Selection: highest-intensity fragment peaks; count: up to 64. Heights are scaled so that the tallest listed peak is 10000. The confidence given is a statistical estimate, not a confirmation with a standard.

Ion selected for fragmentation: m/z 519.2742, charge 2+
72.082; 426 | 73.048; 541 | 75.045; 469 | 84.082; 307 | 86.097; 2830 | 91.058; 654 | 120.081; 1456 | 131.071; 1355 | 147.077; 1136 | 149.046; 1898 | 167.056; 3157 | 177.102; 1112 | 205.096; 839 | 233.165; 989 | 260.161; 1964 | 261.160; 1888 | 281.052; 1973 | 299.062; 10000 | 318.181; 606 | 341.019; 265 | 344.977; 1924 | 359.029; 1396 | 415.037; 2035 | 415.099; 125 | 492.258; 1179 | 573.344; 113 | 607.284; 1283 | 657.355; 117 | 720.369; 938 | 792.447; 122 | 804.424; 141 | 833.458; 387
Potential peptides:
  GFILDGYPR, 0.99
Chemical formula: C49H72N12O13
Backbone bonds with an ion: 4 of 8
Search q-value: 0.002
Protein match: Adenylate kinase 1 (AK1, Q8IJV6)
Residues: 108-116
Organism: Plasmodium falciparum
Neutral mass: 1036.534 Da
Marked peaks:
y4: 492.258
y5 +D: 607.284
y6 +L: 720.369
y7 +I: 833.458
b2 +GF: 205.096
b3 +I: 318.181
a2: 177.102
immonium L/I: 86.097
immonium F: 120.081

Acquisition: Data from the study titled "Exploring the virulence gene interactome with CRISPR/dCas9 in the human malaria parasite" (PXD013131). Biological source: Plasmodium falciparum 3D7. Experimental condition: strain: 3D7. Protein digestion was performed with trypsin. Fragmentation by HCD; spectra measured on Q Exactive HF-X.